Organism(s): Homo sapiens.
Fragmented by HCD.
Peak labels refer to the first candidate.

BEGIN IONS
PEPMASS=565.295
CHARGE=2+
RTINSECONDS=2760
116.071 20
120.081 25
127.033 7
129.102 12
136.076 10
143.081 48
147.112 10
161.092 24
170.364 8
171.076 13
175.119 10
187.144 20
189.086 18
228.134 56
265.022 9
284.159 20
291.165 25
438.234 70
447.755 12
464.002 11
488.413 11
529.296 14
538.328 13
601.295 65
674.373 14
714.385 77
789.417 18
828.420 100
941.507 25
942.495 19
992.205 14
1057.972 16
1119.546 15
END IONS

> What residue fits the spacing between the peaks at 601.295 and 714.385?
It works out to 113.090, which fits leucine or isoleucine (L/I) (residue mass 113.084).

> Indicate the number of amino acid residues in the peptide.
10 residues.

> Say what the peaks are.
y1 +K = 147.11, y3 +GS = 291.17, y4 +F = 438.23, y5 +Y = 601.30, y6 +L = 714.39, y7 +N = 828.42, y8 +I = 941.51, b2 +ST = 189.09, b5 +INL = 529.30, y1-H2O = 129.10, b2-H2O = 171.08, b3-H2O = 284.16, a2 = 161.09, internal-IN = 228.13, imm. F = 120.08, imm. Y = 136.08

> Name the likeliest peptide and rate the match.
STINLYFGSK [near certain]

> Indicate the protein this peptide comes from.
Glutathione hydrolase 1 proenzyme (GGT1, P19440), residues 398 to 407; the same sequence is also encoded elsewhere (other genes: 5).

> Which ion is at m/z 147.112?
Ion: y1. m/z: 147.112. Corresponds to the last residue (K), charge 1+.